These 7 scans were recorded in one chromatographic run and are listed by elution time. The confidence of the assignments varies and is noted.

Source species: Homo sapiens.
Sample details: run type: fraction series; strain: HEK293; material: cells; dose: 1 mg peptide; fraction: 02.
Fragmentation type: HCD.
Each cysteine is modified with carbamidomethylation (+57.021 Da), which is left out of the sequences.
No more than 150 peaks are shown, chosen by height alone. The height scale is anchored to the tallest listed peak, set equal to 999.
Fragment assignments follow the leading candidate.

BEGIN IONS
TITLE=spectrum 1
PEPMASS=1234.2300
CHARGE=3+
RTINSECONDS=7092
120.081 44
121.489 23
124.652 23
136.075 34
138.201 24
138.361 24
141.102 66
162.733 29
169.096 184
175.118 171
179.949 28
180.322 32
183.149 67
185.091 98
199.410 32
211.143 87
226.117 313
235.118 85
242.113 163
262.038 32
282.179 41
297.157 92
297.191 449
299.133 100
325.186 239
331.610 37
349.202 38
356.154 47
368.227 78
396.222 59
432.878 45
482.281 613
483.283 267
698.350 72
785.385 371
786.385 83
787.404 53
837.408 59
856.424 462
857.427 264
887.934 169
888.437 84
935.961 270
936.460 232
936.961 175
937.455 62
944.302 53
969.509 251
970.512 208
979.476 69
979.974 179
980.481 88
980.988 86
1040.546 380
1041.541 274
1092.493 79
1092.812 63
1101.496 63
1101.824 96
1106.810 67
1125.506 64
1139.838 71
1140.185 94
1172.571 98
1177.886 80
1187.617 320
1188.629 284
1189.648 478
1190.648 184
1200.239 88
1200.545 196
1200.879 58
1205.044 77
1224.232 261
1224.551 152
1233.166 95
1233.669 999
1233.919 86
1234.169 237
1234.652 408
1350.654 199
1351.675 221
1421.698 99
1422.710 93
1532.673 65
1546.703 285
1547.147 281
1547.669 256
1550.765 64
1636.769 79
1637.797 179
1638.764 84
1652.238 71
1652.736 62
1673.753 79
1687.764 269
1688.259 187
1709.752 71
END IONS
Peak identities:
175.118 y1 +R
482.281 y4 +GHL
698.350 y6 +TD
785.385 y7 +S
856.424 y8 +A
969.509 y9 +L
1040.546 y10 +A
1187.617 y11 +F
1350.654 y12 +Y
1421.698 y13 +A
1550.765 y14 +Q[Deamidated]
1637.797 y15 +S
887.934 y16^2 +H
979.974 y18^2 +SP
226.117 internal PAG
282.179 internal PLA
297.157 internal APAG
325.186 internal PAGV
120.081 immonium F
136.075 immonium Y
483.283 y4 13C
786.385 y7 13C
857.427 y8 13C
888.437 y16^2 13C
970.512 y9 13C
980.481 y18^2 13C
980.988 y18^2 13C2
1041.541 y10 13C
1188.629 y11 13C
1422.710 y13 13C
Candidate: AGGGGSCDPLAPAGVPCAFSPHSQ[Deamidated]AYFALASTDGHLR
Conf.: low
Next best: AGGGGSCDPLAPAGVPCAFSPHSQAYFALASTDGHLR picked at isotope +1, very low
The 1 Da shift has two readings: isotope or deamidation.

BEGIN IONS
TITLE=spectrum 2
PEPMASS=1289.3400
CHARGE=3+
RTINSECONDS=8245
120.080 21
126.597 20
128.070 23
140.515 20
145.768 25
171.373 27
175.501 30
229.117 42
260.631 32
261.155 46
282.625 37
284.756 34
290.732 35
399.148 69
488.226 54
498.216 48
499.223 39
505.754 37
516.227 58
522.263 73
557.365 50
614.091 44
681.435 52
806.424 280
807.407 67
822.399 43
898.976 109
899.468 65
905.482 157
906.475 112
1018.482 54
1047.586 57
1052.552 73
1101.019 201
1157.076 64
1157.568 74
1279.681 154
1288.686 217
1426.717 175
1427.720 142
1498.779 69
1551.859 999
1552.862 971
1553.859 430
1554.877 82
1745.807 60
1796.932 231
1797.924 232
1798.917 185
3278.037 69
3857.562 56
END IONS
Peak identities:
261.155 y2 +NK
522.263 y4 +NF
806.424 y7 +GNL
905.482 y8 +V
1052.552 y9 +F
1279.681 y11 +NL
1796.932 y16
898.976 y16^2
229.117 b4-H2O^2
120.080 immonium F
1797.924 y16 13C
1798.917 y16 13C2
Candidate: M[Oxidation]AKQKAAPEAKKQKVEGTEPTTAFNLFVGNLNFNK
Conf.: low

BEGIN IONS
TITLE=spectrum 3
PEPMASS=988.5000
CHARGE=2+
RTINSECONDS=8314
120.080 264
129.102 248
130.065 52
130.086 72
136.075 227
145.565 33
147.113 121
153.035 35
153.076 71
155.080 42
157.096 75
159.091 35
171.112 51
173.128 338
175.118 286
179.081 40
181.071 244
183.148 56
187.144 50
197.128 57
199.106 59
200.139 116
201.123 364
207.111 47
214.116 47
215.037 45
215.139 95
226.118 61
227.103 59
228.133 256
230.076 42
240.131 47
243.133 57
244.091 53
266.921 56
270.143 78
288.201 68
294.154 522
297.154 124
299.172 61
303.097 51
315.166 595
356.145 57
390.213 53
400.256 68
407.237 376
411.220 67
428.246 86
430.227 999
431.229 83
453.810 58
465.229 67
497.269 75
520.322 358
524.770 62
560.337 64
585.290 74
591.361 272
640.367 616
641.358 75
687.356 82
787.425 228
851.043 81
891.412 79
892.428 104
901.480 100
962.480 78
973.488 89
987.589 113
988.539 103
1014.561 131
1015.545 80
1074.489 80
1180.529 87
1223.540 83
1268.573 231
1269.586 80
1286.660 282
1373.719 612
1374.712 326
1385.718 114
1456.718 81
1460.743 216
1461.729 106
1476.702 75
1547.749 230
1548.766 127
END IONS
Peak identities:
147.113 y1 +K
430.227 y4 +PGE
640.367 y6 +PL
787.425 y7 +F
901.480 y8 +N
1014.561 y9 +L
1373.719 y12 +PFD
687.356 y12^2
1460.743 y13 +S
1547.749 y14 +S
201.123 b2 +SL
315.166 b3 +N
428.246 b4 +L
129.102 y1-H2O
130.086 y1-NH3
297.154 b3-H2O
411.220 b4-NH3
497.269 b5-H2O
585.290 b6-NH3
173.128 a2
400.256 a4
155.080 internal PG
200.139 internal LN-CO
228.133 internal LN
120.080 immonium F
431.229 y4 13C
1374.712 y12 13C
1548.766 y14 13C
Candidate: SLNLSSPFDLNFPLPGEK picked at isotope +1
Conf.: fairly high

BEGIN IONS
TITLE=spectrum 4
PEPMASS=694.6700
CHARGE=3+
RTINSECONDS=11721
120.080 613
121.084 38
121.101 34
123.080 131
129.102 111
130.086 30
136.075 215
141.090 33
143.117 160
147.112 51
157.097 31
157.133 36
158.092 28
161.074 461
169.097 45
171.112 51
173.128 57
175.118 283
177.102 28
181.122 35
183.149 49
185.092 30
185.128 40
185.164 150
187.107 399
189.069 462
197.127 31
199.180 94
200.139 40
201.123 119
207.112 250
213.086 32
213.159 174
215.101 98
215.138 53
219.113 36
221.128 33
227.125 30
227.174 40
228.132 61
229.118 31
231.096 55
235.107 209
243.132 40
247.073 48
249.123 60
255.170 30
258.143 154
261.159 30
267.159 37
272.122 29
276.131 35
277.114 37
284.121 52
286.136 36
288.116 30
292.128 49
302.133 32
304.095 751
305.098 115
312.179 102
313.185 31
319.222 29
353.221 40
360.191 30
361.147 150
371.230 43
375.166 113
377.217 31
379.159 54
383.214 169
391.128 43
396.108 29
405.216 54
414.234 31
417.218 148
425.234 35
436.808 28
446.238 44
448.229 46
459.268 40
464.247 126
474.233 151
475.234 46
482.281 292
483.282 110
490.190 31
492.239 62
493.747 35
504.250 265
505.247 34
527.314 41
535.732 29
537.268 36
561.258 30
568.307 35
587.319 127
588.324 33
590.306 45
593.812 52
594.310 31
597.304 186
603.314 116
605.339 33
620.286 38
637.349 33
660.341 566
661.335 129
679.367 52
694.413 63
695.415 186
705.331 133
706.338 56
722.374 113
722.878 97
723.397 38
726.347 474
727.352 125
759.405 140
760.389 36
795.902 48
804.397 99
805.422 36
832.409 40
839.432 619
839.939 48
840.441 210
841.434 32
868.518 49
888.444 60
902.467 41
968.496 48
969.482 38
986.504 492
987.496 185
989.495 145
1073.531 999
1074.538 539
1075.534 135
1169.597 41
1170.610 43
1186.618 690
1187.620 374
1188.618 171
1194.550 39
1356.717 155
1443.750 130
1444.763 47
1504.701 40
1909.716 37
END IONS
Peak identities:
175.118 y1 +R
312.179 y2 +H
383.214 y3 +A
482.281 y4 +V
597.304 y5 +D
726.347 y6 +E
839.432 y7 +I
986.504 y8 +F
493.747 y8^2
1073.531 y9 +S
537.268 y9^2
1186.618 y10 +L
593.812 y10^2
1356.717 y12 +GI
1443.750 y13 +S
722.374 y13^2
795.902 y14^2 +F
158.092 y1-NH3
968.496 y8-H2O
969.482 y8-NH3
1169.597 y10-NH3
258.143 internal SGI
284.121 internal DVS-H2O
286.136 internal DVA
292.128 internal FSG
302.133 internal DVS
371.230 internal SGIL
379.159 internal SFSG
120.080 immonium F
121.084 immonium F 13C
313.185 y2 13C
483.282 y4 13C
594.310 y10^2 13C
722.878 y13^2 13C
727.352 y6 13C
840.441 y7 13C
1074.538 y9 13C
1075.534 y9 13C2
1170.610 y10-NH3 13C
1187.620 y10 13C
1188.618 y10 13C2
1444.763 y13 13C
Candidate: [Carbamyl]-M[Oxidation]DVSFSGILSFIEDVAHR
Conf.: high

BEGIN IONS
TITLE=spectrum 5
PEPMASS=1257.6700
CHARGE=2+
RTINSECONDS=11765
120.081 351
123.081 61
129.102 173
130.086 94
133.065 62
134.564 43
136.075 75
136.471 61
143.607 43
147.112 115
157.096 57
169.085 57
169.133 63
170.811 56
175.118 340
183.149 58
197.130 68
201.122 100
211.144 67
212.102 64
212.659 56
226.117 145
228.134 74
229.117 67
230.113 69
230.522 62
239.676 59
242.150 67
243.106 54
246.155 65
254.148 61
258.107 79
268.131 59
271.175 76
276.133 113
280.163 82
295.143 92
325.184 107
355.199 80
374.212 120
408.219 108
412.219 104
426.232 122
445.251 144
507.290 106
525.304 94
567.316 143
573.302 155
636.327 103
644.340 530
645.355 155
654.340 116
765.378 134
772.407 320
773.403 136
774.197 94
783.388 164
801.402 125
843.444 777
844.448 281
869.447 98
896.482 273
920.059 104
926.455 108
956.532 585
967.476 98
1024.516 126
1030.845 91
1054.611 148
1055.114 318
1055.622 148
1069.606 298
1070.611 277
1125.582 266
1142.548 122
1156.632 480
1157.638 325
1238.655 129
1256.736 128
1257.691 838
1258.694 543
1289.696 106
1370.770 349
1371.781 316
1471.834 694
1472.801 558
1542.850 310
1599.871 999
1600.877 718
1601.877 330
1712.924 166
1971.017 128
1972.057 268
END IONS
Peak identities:
175.118 y1 +R
246.155 y2 +A
374.212 y3 +Q
445.251 y4 +A
573.302 y5 +Q
644.340 y6 +A
772.407 y7 +Q
843.444 y8 +A
956.532 y9 +L
1069.606 y10 +L
1156.632 y11 +S
1370.770 y13 +LT
1471.834 y14 +T
1542.850 y15 +A
1599.871 y16 +G
1712.924 y17 +L
1971.017 y19 +EE
230.113 b3 +AGT
801.402 b8
212.102 b3-H2O
325.184 b4-H2O
426.232 b5-H2O
525.304 b6-H2O
654.340 b7-H2O
783.388 b8-H2O
896.482 b9-H2O
1024.516 b11-H2O
1125.582 b12-H2O
1238.655 b13-H2O
773.403 a8
201.122 internal TV
229.117 internal VE
242.150 internal LGA
844.448 y8 13C
1070.611 y10 13C
1157.638 y11 13C
1371.781 y13 13C
1600.877 y16 13C
1601.877 y16 13C2
Candidate: AGTLTVEELGATLTSLLAQAQAQAR picked at isotope +1
Conf.: fairly high

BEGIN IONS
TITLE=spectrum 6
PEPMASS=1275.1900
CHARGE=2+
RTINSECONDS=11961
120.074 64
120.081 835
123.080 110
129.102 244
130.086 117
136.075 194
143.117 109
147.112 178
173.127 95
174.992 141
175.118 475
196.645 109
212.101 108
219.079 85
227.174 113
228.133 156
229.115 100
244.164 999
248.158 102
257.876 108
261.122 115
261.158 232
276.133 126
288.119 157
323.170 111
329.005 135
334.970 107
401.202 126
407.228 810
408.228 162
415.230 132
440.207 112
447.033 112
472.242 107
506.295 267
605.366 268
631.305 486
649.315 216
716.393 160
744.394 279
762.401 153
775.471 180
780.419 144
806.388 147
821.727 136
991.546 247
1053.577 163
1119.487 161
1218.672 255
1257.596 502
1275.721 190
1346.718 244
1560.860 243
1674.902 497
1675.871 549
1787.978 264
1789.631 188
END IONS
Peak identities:
147.112 y1 +K
244.164 y2 +P
407.228 y3 +Y
506.295 y4 +V
605.366 y5 +V
775.471 y7 +GL
991.546 y9 +SE
1218.672 y11 +NI
1346.718 y12 +Q
1560.860 y14 +TL
1674.902 y15 +N
1787.978 y16 +L
261.158 b2 +FL
649.315 b6
762.401 b7 +I
129.102 y1-H2O
130.086 y1-NH3
415.230 b4-H2O
631.305 b6-H2O
744.394 b7-H2O
227.174 internal IL
228.133 internal LN
261.122 internal YP
288.119 internal TAD
401.202 internal LTAD
120.081 immonium F
136.075 immonium Y
408.228 y3 13C
Candidate: FLTADTILNTLQNISEGLVVYPK
Conf.: high

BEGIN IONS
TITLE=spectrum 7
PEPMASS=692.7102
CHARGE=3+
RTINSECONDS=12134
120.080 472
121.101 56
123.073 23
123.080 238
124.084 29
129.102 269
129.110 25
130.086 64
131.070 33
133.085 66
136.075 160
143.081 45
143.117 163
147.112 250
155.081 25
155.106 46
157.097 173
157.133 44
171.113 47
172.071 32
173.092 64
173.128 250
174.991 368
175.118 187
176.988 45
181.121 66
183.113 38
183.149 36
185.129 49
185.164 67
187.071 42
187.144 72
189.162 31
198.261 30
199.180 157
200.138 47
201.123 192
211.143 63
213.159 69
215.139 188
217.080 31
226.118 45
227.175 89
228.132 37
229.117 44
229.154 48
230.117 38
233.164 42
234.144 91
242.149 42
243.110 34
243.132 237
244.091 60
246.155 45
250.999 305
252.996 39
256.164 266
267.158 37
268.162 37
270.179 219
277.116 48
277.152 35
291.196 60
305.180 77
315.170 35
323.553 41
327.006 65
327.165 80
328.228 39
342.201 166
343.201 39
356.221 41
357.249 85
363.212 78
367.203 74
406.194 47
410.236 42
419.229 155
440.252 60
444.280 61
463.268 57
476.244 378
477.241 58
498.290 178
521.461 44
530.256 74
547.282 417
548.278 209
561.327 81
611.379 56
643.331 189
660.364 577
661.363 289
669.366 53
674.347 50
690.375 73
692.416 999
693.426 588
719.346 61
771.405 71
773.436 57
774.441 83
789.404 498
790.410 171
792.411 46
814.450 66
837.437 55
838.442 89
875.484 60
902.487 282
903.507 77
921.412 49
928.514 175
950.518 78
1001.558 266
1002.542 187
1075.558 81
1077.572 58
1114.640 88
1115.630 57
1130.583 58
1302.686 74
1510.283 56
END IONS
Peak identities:
147.112 y1 +K
234.144 y2 +S
305.180 y3 +A
476.244 y5 +GN
547.282 y6 +A
660.364 y7 +L
789.404 y8 +E
902.487 y9 +L
1001.558 y10 +V
1302.686 y13 +TAE
143.081 b2 +AA
256.164 b3 +I
498.290 b5 +LE
774.441 b7 +YL
875.484 b8 +T
1075.558 b10 +AE
129.102 y1-H2O
130.086 y1-NH3
530.256 y6-NH3
643.331 y7-NH3
928.514 b9-H2O
242.149 internal LAG
243.110 internal AGN
342.201 internal EVL
406.194 internal LEY
136.075 immonium Y
343.201 internal EVL 13C
661.363 y7 13C
790.410 y8 13C
Candidate: AAILEYLTAEVLELAGNASK
Conf.: high